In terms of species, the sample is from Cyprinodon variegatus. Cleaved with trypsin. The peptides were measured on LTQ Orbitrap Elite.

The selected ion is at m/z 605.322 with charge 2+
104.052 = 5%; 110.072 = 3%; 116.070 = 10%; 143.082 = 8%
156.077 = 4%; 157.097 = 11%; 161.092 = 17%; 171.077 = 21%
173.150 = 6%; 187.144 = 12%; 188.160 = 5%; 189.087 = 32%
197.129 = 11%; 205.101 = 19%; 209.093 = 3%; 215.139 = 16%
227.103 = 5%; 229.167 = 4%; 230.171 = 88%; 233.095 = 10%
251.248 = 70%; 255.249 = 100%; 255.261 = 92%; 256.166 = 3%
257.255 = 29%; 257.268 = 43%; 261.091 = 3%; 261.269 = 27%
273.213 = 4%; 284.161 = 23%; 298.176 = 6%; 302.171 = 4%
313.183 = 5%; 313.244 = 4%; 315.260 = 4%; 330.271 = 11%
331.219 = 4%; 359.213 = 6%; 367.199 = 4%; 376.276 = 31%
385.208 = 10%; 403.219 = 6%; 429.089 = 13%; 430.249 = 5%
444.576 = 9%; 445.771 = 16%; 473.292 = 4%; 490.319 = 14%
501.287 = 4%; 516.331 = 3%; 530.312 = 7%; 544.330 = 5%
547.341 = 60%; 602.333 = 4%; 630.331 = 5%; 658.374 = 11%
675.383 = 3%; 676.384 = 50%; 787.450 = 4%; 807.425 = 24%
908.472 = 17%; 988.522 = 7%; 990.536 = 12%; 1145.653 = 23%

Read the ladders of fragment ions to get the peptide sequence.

Precursor (2+) at m/z 605.322: neutral mass 1208.629 Da.

y ladder from the C-terminus, baseline water + proton = 19.018:
y1 376.276: +357.258 = K(+229.16)
y2 490.319: +114.043 = N
y3 547.341: +57.022 = G
y4 676.384: +129.043 = E
y5 807.425: +131.041 = M
y6 908.472: +101.047 = T
Last y -> MH+ (whole peptide): 301.16 = a gap, left open

b ladder, read from the N-terminal end, beginning with a proton (1.007):
b2 189.087: +188.080 = a gap that could be G + M, or S + T
b3 302.171: +113.084 = L/I
b4 403.219: +101.048 = T

These steps get as far as [gap 188.080]LTMEGNK(tmt), leaving the gaps open. Each L may be isoleucine.

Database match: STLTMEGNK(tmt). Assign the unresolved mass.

Gap 188.080 -> ST (188.080)
Whole peptide: calculated 1208.627 Da, measured 1208.629.

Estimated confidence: near certain
What each peak is: 230.171 [intact tag], 547.341 [y3], 676.384 [y4], 189.087 [b2], 376.276 [y1], 807.425 [y5], 284.161 [b3-H2O], 171.077 [b2-H2O], 161.092 [a2], 908.472 [y6], 490.319 [y2], 658.374 [y4-H2O], 385.208 [b4-H2O], 530.312 [y3-NH3], 403.219 [b4], 104.052 [immonium M], 302.171 [b3], 473.292 [y2-NH3]